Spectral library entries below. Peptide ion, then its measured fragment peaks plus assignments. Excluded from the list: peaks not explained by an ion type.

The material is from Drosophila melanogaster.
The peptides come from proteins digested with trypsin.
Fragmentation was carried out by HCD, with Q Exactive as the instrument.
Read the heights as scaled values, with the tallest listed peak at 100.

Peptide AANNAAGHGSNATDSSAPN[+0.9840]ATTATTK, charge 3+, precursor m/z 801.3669
115.087 8 a2, 143.082 9 b2, 185.092 5 int PN[+0.9840]-CO, 213.087 8 int PN[+0.9840], 217.082 7 int TD, 229.093 7 int NN, 257.123 7 b3, 284.124 8 int APN[+0.9840], 349.207 8 y3, 371.166 8 b4,
374.167 9 b9-NH3^2, 385.171 5 int PN[+0.9840]AT, 420.245 9 y4, 425.177 7 b5-NH3, 442.204 10 b5, 453.232 46 y9^2, 518.732 5 b12^2, 521.293 10 y5, 569.249 6 b13^2, 693.377 18 y7,
707.321 6 b8, 808.406 19 y8, 851.369 5 b10, 887.442 6 y9-H2O, 888.433 5 y9-NH3, 905.458 100 y9, 965.422 8 b11, 976.498 13 y10, 1036.458 10 b12, 1063.520 7 y11,
1137.489 5 b13
ID confidence: firm